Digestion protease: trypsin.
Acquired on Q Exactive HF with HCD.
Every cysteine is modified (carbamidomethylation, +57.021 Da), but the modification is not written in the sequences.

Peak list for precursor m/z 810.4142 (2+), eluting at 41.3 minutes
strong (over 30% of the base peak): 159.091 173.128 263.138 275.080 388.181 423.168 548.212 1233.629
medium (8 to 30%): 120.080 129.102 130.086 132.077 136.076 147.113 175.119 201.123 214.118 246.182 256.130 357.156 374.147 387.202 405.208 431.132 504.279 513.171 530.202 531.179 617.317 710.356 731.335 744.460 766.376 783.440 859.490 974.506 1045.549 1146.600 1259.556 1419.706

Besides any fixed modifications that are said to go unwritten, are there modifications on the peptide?
No modifications to list.

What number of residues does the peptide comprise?
The peptide has 14 residues.

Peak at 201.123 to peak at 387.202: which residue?
The interval measures 186.079 and matches tryptophan (W), residue mass 186.079.

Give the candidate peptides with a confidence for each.
TVWSTADDKEQLVK - very strong

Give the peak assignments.
147.113 y1+, 246.182 y2+, 744.460 y6+, 859.490 y7+, 974.506 y8+, 1045.549 y9+, 1146.600 y10+, 1233.629 y11+, 617.317 y11++, 1419.706 y12+, 710.356 y12++, 201.123 b2+, 387.202 b3+, 129.102 y1-H2O+, 130.086 y1-NH3+, 173.128 a2+, 159.091 immonium W

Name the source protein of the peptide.
Kunitz-type protease inhibitor 2 (Spint2, Q9WU03), residues 234 to 247.